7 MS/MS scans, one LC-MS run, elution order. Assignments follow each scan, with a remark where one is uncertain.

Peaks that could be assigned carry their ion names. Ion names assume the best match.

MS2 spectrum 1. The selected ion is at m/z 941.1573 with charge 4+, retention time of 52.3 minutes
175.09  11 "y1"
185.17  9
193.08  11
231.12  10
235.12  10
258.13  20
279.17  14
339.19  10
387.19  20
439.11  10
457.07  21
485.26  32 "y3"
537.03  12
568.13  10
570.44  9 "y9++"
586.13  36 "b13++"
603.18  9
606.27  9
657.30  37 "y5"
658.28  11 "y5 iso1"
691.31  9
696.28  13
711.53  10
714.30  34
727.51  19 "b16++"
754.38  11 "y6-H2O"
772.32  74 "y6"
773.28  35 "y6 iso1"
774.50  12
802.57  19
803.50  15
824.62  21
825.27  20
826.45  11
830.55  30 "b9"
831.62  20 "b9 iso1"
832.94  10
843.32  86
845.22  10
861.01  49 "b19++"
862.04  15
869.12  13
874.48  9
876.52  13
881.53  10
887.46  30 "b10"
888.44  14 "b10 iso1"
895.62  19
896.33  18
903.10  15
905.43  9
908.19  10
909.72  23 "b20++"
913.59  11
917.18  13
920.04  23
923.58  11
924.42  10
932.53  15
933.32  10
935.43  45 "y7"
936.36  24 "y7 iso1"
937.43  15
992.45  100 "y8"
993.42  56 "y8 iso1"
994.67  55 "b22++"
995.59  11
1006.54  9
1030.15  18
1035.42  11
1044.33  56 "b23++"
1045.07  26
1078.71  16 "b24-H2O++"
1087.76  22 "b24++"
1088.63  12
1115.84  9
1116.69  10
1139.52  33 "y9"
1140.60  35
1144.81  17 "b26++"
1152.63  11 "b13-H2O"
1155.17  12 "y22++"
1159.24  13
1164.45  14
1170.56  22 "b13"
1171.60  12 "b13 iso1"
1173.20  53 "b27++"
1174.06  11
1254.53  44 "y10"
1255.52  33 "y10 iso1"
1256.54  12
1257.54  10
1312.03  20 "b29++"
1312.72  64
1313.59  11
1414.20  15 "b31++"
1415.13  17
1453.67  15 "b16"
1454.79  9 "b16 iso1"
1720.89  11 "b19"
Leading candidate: GPQGHQGPAGP[Oxidation]P[Oxidation]GP[Oxidation]P[Oxidation]GPP[Oxidation]GPP[Oxidation]GVSGGGYDFGYDGDFYR
Confidence: 0.60
Close rivals: GP[Oxidation]QGHQGPAGPP[Oxidation]GP[Oxidation]P[Oxidation]GPP[Oxidation]GPP[Oxidation]GVSGGGYDFGYDGDFYR, 0.10

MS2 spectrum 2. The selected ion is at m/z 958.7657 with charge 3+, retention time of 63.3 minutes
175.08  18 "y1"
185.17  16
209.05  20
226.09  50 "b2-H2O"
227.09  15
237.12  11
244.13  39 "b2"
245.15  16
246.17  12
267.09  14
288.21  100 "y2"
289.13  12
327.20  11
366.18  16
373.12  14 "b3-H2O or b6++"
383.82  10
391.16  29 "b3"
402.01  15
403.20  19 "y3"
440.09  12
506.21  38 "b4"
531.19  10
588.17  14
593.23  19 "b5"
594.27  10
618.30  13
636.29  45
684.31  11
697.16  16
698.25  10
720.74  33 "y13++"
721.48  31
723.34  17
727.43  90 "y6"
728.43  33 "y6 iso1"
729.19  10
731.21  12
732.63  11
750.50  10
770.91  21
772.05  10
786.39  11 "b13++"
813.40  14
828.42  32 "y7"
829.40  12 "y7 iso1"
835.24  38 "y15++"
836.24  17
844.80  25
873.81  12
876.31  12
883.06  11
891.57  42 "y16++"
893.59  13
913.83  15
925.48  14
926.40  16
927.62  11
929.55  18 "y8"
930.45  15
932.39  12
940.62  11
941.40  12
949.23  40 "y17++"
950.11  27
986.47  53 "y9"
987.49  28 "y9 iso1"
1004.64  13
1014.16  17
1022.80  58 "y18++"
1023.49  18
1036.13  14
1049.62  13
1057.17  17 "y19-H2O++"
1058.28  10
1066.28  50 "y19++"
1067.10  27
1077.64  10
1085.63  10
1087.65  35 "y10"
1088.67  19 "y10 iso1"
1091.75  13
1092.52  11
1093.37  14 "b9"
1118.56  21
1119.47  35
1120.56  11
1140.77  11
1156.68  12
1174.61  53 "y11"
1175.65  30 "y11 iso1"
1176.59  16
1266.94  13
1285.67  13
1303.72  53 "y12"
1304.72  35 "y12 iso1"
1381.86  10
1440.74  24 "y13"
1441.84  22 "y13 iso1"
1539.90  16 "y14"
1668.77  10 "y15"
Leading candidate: DKFDSC[+47.9847]SFDLEVHESTGTTPNIDIR
Confidence: 0.40

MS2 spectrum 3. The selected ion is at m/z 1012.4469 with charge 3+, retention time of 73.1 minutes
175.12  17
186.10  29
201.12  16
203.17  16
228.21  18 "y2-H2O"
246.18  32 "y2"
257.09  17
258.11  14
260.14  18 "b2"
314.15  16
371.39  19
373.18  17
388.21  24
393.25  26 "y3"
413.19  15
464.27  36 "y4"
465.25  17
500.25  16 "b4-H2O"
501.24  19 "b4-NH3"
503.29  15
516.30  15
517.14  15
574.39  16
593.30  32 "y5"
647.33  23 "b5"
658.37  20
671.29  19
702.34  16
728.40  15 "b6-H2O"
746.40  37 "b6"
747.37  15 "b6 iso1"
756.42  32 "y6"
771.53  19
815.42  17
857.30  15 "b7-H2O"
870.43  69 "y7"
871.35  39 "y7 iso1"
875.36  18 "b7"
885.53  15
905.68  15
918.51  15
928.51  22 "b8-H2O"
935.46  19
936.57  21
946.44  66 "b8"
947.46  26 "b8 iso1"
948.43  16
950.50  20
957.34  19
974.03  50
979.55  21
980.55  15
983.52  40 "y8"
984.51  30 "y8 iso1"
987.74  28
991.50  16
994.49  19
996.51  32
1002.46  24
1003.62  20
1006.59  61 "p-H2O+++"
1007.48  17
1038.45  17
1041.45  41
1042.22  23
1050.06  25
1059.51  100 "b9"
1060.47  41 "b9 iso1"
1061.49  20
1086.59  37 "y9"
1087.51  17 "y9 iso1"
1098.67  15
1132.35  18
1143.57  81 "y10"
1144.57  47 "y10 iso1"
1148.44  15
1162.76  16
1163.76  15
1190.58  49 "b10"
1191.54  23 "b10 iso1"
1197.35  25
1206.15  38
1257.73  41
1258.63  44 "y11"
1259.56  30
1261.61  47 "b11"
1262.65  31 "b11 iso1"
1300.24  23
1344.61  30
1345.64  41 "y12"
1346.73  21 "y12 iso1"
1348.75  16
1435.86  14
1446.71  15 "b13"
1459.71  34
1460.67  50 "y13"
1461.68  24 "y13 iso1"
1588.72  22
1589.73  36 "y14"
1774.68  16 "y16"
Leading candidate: MKEEEVEALMAGQEDSN[+0.9840]GCINYEAFVK
Confidence: 0.75
Close rivals: MKEEEVEALMAGQEDSNGCIN[+0.9840]YEAFVK, 0.10

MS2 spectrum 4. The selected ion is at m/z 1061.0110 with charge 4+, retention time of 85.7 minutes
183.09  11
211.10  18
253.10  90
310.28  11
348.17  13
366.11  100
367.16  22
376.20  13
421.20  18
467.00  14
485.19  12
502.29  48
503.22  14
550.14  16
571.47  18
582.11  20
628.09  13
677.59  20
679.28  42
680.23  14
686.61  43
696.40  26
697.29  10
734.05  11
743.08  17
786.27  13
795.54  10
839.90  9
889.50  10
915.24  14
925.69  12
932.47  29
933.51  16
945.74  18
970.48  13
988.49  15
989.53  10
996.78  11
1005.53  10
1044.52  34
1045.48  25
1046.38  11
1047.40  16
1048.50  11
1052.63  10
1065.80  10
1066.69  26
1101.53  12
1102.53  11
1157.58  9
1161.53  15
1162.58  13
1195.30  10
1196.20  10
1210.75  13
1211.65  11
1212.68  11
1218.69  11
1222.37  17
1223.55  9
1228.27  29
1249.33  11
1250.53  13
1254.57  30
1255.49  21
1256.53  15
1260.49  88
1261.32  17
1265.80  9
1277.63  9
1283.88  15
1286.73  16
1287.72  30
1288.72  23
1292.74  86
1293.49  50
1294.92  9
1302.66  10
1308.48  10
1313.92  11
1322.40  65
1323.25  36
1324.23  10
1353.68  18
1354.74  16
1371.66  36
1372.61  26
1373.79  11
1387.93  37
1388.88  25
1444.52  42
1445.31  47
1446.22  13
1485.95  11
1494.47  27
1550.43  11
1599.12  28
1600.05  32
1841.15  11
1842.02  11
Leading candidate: none found

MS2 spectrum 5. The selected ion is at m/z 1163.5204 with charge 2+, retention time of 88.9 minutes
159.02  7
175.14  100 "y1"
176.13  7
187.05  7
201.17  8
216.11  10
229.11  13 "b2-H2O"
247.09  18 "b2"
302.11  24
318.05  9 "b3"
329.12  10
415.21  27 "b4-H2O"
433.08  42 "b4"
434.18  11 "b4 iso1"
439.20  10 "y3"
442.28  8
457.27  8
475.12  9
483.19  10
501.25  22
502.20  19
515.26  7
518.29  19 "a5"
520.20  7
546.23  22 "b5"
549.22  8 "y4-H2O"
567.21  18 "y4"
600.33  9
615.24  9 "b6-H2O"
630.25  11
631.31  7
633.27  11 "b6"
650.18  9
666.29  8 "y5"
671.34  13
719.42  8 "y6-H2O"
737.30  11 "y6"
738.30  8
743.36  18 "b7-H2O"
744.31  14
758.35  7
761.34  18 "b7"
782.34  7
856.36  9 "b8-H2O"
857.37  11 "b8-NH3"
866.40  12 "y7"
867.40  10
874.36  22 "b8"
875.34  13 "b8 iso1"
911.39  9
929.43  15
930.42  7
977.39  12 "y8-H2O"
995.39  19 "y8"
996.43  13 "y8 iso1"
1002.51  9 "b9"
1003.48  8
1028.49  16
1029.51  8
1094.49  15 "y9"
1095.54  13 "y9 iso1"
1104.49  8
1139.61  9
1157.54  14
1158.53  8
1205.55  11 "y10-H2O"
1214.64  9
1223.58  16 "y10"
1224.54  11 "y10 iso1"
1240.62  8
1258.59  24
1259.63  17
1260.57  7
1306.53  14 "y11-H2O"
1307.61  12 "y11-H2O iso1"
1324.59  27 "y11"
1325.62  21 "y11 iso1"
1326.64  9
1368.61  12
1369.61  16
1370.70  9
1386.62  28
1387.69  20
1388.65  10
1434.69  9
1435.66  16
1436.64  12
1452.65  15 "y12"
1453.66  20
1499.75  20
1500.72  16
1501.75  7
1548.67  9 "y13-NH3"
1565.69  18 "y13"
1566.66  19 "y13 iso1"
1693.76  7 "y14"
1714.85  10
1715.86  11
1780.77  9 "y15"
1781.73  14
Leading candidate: MDADLSQLQTEVEEAVQEC[+31.9898]R
Confidence: 0.40

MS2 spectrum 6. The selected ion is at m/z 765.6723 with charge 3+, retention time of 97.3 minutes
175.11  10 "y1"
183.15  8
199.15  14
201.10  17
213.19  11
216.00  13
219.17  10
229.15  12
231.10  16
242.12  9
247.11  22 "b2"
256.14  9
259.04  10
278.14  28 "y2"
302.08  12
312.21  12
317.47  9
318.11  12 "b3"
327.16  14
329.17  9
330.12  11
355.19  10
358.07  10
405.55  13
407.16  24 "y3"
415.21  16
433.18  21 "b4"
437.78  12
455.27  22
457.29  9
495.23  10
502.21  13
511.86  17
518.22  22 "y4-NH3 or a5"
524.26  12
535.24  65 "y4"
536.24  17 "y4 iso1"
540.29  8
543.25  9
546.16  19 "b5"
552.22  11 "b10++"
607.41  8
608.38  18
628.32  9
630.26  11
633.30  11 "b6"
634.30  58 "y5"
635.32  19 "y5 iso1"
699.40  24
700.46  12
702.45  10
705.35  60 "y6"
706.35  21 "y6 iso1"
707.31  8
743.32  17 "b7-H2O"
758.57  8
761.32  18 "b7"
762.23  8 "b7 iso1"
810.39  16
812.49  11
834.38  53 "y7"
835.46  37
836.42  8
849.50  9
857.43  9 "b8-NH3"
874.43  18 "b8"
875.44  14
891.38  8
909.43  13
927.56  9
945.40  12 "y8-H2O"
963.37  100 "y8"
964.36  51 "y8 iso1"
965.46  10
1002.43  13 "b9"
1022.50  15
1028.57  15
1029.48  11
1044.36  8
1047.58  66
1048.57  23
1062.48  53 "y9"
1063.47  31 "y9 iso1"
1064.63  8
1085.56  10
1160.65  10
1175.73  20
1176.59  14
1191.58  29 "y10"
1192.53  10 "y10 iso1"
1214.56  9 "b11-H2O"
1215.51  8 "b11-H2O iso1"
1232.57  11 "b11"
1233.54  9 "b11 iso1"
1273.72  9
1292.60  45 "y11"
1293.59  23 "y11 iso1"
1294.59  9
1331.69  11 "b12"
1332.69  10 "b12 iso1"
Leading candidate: MDADLSQLQTEVEEAVQECR via the M+1 peak
Confidence: 0.70
Close rivals: MDADLSQLQ[+0.9840]TEVEEAVQECR, 0.10

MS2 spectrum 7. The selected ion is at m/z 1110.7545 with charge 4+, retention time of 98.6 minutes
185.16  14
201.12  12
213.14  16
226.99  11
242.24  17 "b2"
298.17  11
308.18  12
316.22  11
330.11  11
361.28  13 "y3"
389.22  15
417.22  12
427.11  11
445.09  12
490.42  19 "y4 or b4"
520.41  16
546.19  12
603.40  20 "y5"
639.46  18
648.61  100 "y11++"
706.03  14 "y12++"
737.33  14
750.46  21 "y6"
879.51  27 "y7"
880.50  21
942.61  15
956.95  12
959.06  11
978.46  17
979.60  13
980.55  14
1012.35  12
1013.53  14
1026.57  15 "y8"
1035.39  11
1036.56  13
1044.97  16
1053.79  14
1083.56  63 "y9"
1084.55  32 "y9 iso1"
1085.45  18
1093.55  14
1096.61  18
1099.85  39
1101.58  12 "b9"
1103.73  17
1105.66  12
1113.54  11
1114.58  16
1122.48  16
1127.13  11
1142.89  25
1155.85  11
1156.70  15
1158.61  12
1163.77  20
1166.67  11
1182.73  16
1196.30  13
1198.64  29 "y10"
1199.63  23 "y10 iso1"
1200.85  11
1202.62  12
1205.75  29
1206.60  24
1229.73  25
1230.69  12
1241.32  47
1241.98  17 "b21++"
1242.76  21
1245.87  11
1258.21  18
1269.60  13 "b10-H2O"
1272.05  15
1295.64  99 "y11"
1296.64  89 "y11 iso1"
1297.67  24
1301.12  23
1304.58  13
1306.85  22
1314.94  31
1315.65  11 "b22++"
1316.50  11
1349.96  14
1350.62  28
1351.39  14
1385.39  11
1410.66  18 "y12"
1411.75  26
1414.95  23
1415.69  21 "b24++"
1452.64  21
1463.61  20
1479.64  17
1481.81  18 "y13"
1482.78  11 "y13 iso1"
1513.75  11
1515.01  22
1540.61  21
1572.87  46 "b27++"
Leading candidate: LKPESMYETWEDDMDGIHIVAFAEEADPDGFEFLETLK with a sodium ion in place of a proton (+21.982 Da) (unlocalised)
Confidence: 0.90
From protein: Calsequestrin-1 (CASQ1, P31415); Residues: 267-304

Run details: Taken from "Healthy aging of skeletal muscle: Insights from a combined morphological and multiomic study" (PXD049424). The specimen is from Homo sapiens. Protease for the digest: trypsin. Acquisition details: instrument Orbitrap Fusion Lumos, fragmentation HCD. The fragment scans are low resolution (about ±0.5 m/z).